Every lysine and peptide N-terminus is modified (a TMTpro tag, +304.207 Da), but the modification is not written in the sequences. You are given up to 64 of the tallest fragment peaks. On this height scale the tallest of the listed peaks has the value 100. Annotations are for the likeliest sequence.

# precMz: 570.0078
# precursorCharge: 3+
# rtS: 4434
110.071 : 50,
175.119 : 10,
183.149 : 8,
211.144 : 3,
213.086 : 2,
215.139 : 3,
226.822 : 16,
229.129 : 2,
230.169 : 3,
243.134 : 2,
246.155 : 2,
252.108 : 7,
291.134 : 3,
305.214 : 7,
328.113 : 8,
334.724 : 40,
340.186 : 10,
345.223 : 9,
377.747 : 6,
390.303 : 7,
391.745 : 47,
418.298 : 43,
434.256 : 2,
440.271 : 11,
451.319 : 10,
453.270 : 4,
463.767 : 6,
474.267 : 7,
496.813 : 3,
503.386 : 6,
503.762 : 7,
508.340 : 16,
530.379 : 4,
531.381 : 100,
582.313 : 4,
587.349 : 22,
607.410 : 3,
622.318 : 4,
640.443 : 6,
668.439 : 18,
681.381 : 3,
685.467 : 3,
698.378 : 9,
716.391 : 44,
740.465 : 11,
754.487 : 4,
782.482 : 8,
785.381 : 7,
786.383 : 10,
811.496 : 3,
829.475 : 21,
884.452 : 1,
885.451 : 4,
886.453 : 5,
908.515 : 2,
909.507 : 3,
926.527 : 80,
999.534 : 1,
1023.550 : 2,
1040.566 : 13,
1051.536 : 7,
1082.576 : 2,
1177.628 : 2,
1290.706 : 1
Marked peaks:
| m/z | ion |
|---|---|
| 175.12 | y1 +R |
| 246.16 | y2 +A |
| 345.22 | y3 +V |
| 474.27 | y4 +E |
| 587.35 | y5 +I |
| 716.39 | y6 +E |
| 829.48 | y7 +L |
| 926.53 | y8 +P |
| 463.77 | y8++ |
| 1040.57 | y9 +N |
| 1177.63 | y10 +H |
| 1290.71 | y11 +L |
| 418.30 | b1 +L |
| 531.38 | b2 +L |
| 668.44 | b3 +H |
| 334.72 | b3++ |
| 782.48 | b4 +N |
| 391.75 | b4++ |
| 440.27 | b5++ +P |
| 496.81 | b6++ +L |
| 229.13 | y2-NH3 |
| 698.38 | y6-H2O |
| 908.52 | y8-H2O |
| 909.51 | y8-NH3 |
| 1023.55 | y9-NH3 |
| 390.30 | a1 |
| 503.39 | a2 |
| 640.44 | a3 |
| 754.49 | a4 |
| 183.15 | internal-PL-CO |
| 211.14 | internal-PL |
| 215.14 | internal-LE-CO |
| 243.13 | internal-LE |
| 252.11 | internal-HN |
| 340.19 | internal-PLE |
| 453.27 | internal-PLEI |
| 582.31 | internal-PLEIE |
| 681.38 | internal-PLEIEV |
| 110.07 | immonium H |
| 305.21 | cleaved tag |
Possible identities:
- LLHNPLEIEVAR (firm, 99%)
Modifications: only the fixed ones
Molecular formula: C71[13C]7H131N19[15N]2O21
Mass error: +0.7 ppm
Intensity explained: 82%
Bond coverage: 11 of 11
Measured neutral mass: 1707.002 Da
Probably mixed in: EMGYVLTVGK, charge 3, m/z 569.00; its peaks: y1 451.32, y2 508.34, y3 607.41, b3 622.32, b4 785.38, b5 884.45

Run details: Enzymatic digestion was performed using trypsin. Spectrometer: Orbitrap Fusion Lumos.